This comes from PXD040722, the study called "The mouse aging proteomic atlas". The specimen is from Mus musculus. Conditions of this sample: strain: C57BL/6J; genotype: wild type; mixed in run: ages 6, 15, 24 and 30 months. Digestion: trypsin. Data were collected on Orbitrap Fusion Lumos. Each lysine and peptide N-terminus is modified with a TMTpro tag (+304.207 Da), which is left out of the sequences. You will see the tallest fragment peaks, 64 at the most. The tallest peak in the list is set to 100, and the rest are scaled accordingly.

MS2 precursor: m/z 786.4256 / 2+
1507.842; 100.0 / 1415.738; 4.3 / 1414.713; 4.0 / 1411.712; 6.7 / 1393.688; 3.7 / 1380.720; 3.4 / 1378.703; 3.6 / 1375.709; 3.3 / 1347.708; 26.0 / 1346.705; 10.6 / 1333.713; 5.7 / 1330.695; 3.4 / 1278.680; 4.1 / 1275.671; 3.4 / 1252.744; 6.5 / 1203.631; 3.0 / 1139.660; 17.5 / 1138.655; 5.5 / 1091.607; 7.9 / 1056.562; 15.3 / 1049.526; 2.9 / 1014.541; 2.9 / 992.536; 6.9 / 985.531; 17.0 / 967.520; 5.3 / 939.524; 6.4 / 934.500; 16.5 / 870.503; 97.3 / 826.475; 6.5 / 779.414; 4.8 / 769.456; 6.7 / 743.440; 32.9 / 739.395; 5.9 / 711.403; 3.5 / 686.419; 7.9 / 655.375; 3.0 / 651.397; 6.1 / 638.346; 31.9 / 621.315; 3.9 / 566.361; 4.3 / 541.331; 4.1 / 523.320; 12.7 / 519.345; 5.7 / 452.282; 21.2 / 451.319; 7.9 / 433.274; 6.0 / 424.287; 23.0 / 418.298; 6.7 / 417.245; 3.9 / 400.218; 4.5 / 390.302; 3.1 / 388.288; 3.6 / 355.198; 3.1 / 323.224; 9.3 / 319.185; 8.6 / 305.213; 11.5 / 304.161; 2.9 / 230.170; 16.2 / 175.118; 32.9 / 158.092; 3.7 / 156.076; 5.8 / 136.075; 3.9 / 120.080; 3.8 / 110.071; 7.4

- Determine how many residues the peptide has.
  11 residues.

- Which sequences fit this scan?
  FAN[Deamidated]TM[Oxidation]GLVIER
Estimated confidence: almost certain
Next best: none

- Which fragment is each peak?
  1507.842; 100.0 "unknown" / 1415.738; 4.3 "unknown" / 1414.713; 4.0 "unknown" / 1411.712; 6.7 "unknown" / 1393.688; 3.7 "unknown" / 1380.720; 3.4 "unknown" / 1378.703; 3.6 "unknown" / 1375.709; 3.3 "unknown" / 1347.708; 26.0 "unknown" / 1346.705; 10.6 "unknown" / 1333.713; 5.7 "unknown" / 1330.695; 3.4 "unknown" / 1278.680; 4.1 "unknown" / 1275.671; 3.4 "unknown" / 1252.744; 6.5 "unknown" / 1203.631; 3.0 "unknown" / 1139.660; 17.5 "unknown" / 1138.655; 5.5 "unknown" / 1091.607; 7.9 "b8-CH4SO" / 1056.562; 15.3 "y10-CH4SO" / 1049.526; 2.9 "y9" / 1014.541; 2.9 "unknown" / 992.536; 6.9 "b7-CH4SO" / 985.531; 17.0 "y9-CH4SO" / 967.520; 5.3 "unknown" / 939.524; 6.4 "unknown" / 934.500; 16.5 "y8" / 870.503; 97.3 "y8-CH4SO" / 826.475; 6.5 "unknown" / 779.414; 4.8 "unknown" / 769.456; 6.7 "y7-CH4SO" / 743.440; 32.9 "unknown" / 739.395; 5.9 "b4" / 711.403; 3.5 "a4" / 686.419; 7.9 "y6" / 655.375; 3.0 "unknown" / 651.397; 6.1 "unknown" / 638.346; 31.9 "b3" / 621.315; 3.9 "b3-NH3" / 566.361; 4.3 "unknown" / 541.331; 4.1 "unknown" / 523.320; 12.7 "b2" / 519.345; 5.7 "unknown" / 452.282; 21.2 "b1" / 451.319; 7.9 "unknown" / 433.274; 6.0 "unknown" / 424.287; 23.0 "a1" / 418.298; 6.7 "unknown" / 417.245; 3.9 "y3" / 400.218; 4.5 "y3-NH3" / 390.302; 3.1 "unknown" / 388.288; 3.6 "unknown" / 355.198; 3.1 "unknown" / 323.224; 9.3 "unknown" / 319.185; 8.6 "unknown" / 305.213; 11.5 "cleaved tag" / 304.161; 2.9 "y2" / 230.170; 16.2 "unknown" / 175.118; 32.9 "y1" / 158.092; 3.7 "y1-NH3" / 156.076; 5.8 "unknown" / 136.075; 3.9 "unknown" / 120.080; 3.8 "F immonium" / 110.071; 7.4 "unknown"

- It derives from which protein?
  3-hydroxyanthranilate 3,4-dioxygenase (Haao, Q78JT3), residues 96 to 106.

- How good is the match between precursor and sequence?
  Theory gives m/z 786.4248; the error is then +1.1 ppm.